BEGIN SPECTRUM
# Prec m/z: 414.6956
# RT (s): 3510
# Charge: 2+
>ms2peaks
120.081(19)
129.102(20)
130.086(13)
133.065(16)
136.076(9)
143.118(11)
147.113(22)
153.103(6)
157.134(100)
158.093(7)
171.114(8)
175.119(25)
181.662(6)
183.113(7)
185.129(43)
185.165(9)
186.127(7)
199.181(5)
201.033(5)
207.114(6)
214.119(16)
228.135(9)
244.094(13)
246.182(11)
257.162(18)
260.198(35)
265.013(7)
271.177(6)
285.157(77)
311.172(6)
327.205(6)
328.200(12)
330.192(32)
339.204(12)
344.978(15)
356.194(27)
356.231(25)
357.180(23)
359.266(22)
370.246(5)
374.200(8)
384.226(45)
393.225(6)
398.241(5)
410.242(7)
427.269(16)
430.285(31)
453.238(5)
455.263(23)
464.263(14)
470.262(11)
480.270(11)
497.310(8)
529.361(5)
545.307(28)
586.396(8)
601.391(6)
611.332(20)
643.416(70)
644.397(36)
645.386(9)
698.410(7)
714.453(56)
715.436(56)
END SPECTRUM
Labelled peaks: 175.119 = y1 | 393.225 = y3 | 464.263 = y4 | 611.332 = y5 | 158.093 = y1-NH3 | 120.081 = imm F
Peptide: GC[Carbamidomethyl]FAAFR (confidence 90%)
Mods: carbamidomethylation on C2
Share of listed intensity explained: 7%
Bond coverage: 4 of 6
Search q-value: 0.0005
Protein match: (7aS)-7a-methyl-1,5-dioxo-2,3,5,6,7,7a-hexahydro-1H-indene-carboxyl-CoA hydrolase (echA20, I6Y3U6)
Residues: 82-88
Organism: Mycobacterium tuberculosis
Neutral mass: 827.377 Da
Apparently also in the isolation window: LAGGVAVIK, charge 2, m/z 414.27; its peaks: 147.113 = y1 | 185.129 = b2 | 260.198 = y2 | 359.266 = y3 | 398.241 = b5 | 586.396 = y6 | 643.416 = y7 | 714.453 = y8

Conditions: Sample source (organism): Mycobacterium tuberculosis H37Rv. Cultures induced with anhydrotetracycline 36 h, labelled with azidohomoalanine 12 h; newly synthesized proteins captured on alkyne click-chemistry resin, on-column trypsin digestion; label-free LC-MS/MS on Orbitrap Eclipse. Digestion was done with trypsin. Tandem mass spectra were obtained on Orbitrap Eclipse.